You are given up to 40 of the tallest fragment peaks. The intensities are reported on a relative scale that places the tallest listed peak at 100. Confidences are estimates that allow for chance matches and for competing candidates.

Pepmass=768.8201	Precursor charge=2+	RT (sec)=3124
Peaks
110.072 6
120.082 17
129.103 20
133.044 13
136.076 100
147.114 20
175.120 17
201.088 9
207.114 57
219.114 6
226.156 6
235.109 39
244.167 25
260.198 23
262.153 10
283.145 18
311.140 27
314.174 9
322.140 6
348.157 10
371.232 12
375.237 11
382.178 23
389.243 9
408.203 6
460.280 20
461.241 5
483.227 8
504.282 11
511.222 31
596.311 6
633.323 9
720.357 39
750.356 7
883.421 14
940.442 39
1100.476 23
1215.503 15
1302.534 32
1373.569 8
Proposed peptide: YASDC[Carbamidomethyl]GYSEELSR
How sure: secure
Mods: carbamidomethylation on C5; Chemical formula: C63H93N17O26S; Monoisotopic mass: 1535.6198 Da; Mass error: +3.8 ppm; Backbone bonds with an ion: 12 of 12; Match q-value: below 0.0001; From protein: CAAX prenyl protease (STE24, A0A1D8PL01)
Ion assignments:
* 136.076 = imm. Y
* 207.114 = a2
* 940.442 = y8
* 720.357 = y6
* 235.109 = b2
* 1302.534 = y11
* 1100.476 = y9
* 175.120 = y1
* 1215.503 = y10
* 883.421 = y7
* 133.044 = imm. C(cam)
* 504.282 = y4
* 375.237 = y3
* 262.153 = y2
* 633.323 = y5
* 1373.569 = y12
* 322.140 = b3

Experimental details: The sample under study is from Candida albicans. Sample conditions: material: isolated mitochondria; extract: FASP trypsin digest. Cleavage enzyme: trypsin. Acquisition: HCD on LTQ Orbitrap Elite.